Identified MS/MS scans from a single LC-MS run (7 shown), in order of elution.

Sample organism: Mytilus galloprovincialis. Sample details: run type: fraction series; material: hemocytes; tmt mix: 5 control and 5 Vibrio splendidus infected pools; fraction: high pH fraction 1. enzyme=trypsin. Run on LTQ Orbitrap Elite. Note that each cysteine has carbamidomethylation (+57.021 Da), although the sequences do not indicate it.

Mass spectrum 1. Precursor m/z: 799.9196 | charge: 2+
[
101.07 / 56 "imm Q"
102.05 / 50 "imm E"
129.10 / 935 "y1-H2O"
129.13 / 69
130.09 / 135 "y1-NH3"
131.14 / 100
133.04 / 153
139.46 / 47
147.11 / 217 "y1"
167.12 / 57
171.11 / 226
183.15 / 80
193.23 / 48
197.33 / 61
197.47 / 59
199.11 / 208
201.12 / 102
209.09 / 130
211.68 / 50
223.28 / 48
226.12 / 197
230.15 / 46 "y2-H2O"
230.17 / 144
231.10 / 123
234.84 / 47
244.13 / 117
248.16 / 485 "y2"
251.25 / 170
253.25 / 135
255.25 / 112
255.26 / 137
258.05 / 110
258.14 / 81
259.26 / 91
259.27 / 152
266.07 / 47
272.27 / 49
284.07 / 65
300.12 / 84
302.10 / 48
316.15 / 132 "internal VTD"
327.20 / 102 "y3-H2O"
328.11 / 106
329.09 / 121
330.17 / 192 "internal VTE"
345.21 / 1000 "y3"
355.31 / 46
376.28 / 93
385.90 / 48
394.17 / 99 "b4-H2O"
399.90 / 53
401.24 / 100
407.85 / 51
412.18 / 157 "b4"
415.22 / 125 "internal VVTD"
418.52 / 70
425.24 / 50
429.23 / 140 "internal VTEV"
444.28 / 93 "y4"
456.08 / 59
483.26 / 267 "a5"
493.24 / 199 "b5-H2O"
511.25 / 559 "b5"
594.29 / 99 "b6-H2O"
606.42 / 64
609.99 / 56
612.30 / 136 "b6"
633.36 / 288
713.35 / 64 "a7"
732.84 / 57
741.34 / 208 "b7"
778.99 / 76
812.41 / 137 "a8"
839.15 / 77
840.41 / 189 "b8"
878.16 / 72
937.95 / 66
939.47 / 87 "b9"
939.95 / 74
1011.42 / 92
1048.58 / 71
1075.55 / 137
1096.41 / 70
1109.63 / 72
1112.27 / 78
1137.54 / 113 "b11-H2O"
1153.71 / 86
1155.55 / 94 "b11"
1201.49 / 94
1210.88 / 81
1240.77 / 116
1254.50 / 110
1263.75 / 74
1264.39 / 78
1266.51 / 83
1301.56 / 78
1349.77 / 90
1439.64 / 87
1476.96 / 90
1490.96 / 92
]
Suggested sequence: [Gln->pyro-Glu]-QGDKVTEVVTDVPTK 99%
Mass error: +3.0 ppm
Taxon: Mytilus galloprovincialis

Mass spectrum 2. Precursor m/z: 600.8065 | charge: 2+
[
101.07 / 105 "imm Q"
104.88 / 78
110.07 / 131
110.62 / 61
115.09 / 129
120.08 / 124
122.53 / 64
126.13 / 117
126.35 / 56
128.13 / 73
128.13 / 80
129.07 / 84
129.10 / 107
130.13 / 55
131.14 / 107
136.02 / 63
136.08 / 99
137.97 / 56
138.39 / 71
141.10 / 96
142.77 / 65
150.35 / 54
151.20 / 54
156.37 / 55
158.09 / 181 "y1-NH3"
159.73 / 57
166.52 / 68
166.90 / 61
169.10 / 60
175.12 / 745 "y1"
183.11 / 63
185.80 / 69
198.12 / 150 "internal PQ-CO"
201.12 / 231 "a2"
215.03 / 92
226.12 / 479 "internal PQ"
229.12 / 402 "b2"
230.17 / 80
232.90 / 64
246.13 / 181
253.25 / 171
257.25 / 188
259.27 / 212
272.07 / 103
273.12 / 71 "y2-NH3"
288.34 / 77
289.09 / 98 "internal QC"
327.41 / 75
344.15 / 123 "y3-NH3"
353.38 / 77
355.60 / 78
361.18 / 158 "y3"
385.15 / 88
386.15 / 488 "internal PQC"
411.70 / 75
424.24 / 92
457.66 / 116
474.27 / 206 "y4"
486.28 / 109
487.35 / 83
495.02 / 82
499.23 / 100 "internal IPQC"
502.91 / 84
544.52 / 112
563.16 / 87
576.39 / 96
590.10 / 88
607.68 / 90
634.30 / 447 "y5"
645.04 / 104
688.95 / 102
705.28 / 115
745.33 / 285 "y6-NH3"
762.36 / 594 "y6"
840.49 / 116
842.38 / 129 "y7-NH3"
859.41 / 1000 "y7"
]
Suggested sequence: IDIPQCIADR 99%
Mass error: +1.3 ppm

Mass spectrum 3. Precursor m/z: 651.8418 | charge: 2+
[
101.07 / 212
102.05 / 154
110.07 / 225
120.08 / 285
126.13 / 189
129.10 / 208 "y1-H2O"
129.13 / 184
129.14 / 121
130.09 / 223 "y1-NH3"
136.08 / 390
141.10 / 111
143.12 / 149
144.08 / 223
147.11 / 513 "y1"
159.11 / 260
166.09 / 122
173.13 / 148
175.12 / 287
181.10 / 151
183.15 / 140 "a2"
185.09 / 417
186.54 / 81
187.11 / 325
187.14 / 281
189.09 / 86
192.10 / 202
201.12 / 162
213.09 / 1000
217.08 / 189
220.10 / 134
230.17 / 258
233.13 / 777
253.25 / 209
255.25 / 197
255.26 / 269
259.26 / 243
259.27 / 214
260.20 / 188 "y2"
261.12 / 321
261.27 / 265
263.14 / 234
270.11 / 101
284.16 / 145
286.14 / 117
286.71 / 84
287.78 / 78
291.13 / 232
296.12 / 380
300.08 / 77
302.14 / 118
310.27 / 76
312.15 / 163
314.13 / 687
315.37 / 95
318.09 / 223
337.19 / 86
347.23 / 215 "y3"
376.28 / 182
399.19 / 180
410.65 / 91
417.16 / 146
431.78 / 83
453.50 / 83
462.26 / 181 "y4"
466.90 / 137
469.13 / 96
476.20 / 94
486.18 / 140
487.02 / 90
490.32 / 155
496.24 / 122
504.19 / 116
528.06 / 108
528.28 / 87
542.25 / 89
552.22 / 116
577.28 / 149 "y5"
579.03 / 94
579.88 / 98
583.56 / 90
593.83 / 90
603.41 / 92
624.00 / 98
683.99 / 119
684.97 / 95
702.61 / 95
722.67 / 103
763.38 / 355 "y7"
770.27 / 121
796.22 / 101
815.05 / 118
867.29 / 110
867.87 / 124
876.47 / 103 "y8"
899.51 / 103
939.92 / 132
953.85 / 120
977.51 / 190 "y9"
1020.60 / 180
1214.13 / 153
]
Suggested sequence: IPDTISVDDSIK 90%
Mass error: -1.9 ppm
Taxon: Mytilus galloprovincialis

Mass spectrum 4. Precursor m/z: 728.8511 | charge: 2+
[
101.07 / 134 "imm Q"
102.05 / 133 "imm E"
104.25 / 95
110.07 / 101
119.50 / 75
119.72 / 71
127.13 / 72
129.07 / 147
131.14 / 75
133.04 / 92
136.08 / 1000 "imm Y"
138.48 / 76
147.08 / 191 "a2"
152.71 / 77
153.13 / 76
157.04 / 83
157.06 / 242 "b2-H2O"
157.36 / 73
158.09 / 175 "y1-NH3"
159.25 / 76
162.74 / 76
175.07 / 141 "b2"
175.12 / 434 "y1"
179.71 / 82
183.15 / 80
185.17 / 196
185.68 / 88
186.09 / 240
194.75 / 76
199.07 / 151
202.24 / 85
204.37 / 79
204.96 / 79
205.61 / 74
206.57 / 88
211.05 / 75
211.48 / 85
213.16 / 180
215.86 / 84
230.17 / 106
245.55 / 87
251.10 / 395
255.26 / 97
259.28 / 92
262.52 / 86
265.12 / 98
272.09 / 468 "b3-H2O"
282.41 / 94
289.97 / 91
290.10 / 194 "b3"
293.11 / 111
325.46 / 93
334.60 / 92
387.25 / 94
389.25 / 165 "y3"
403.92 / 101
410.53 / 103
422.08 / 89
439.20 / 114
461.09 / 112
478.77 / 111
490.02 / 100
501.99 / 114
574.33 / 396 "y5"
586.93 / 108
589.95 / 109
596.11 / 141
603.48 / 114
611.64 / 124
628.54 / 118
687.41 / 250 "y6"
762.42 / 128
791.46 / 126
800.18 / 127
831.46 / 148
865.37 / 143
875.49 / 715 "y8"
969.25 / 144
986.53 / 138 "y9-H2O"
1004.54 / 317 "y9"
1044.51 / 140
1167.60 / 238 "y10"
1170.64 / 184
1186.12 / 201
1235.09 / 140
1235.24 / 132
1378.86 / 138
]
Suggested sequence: SSDYESTIGQLTR 99%
Mass error: +2.4 ppm
Taxon: Mytilus galloprovincialis

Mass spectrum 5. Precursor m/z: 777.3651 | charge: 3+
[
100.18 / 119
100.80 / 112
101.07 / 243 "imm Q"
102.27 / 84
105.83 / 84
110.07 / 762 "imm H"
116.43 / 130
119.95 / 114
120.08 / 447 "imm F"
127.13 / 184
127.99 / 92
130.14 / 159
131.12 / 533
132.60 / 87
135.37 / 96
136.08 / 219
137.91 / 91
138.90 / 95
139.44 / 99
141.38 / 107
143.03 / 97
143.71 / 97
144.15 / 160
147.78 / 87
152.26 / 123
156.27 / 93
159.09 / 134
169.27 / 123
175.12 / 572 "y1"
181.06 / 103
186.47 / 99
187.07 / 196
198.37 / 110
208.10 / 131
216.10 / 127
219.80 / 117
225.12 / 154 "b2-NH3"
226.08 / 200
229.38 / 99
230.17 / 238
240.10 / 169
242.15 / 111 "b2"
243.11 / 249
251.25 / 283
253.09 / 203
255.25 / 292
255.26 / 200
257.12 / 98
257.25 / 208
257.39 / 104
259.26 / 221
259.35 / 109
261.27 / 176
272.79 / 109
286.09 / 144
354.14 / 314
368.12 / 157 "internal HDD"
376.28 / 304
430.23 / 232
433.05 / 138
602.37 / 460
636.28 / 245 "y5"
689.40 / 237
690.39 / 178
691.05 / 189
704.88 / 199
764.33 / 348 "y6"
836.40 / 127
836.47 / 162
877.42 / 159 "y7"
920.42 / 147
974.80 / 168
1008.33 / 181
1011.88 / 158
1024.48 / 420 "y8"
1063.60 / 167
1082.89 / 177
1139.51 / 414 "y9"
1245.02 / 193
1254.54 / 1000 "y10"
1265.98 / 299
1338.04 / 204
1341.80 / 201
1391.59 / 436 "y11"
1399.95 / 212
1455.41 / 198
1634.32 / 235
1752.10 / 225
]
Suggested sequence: LQQNQVDIHDDFIQSCVDR 99%
Mass error: -1.0 ppm
Taxon: Mytilus galloprovincialis

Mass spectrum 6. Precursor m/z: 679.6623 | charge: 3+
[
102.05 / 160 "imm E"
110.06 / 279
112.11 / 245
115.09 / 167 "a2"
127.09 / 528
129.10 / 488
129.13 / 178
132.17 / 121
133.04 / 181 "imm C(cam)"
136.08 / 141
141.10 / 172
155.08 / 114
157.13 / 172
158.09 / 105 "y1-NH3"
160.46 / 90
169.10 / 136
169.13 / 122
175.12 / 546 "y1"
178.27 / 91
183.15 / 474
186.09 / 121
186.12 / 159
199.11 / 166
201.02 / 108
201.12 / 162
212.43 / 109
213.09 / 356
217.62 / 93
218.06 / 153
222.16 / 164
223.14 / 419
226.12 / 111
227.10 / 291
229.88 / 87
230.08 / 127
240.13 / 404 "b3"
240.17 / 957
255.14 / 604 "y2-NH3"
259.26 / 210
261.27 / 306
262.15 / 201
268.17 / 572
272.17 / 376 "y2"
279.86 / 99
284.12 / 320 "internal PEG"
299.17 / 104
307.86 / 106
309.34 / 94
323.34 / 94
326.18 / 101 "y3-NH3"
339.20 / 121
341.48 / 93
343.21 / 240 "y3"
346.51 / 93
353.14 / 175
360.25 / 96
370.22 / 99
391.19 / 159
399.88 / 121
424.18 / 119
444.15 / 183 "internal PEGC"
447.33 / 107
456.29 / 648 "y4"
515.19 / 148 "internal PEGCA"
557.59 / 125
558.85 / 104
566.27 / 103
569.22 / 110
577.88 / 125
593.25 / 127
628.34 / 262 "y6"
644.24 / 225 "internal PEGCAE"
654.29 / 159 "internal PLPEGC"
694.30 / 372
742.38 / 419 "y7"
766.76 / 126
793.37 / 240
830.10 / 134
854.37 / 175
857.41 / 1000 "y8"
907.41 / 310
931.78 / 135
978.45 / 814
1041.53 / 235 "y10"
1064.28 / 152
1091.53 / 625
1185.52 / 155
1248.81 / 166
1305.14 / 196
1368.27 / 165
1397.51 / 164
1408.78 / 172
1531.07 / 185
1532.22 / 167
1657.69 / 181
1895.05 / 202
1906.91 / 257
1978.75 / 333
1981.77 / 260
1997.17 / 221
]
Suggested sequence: AAPLPEGCAEAIDNGDIAPR 90%
Mass error: +0.9 ppm
Taxon: Mytilus galloprovincialis

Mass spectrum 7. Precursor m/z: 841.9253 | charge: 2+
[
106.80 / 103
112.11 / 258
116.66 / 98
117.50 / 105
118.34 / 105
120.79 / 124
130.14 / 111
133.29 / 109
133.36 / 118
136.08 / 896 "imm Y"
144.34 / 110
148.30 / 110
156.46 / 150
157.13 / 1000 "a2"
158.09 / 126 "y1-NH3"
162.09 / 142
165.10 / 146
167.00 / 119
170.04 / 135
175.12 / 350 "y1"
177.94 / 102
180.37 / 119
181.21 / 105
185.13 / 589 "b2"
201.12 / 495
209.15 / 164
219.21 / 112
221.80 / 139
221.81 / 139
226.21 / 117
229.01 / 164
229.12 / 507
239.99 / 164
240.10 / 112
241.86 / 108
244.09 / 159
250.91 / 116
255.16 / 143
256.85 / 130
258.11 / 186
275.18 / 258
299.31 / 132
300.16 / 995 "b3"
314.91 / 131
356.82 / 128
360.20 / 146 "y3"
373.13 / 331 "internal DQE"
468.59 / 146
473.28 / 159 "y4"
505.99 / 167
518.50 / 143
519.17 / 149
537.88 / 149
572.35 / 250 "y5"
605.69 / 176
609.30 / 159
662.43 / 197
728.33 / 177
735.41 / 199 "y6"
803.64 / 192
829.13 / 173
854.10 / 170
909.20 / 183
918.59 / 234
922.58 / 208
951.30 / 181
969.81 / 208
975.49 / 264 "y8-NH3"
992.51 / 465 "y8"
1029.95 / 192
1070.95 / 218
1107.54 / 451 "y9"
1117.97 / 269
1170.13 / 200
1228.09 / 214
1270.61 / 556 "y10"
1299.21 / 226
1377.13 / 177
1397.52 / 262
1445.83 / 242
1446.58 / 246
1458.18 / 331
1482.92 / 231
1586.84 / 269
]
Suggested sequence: AIDLYDQEYVINAR 99%
Mass error: +2.9 ppm
Taxon: Mytilus galloprovincialis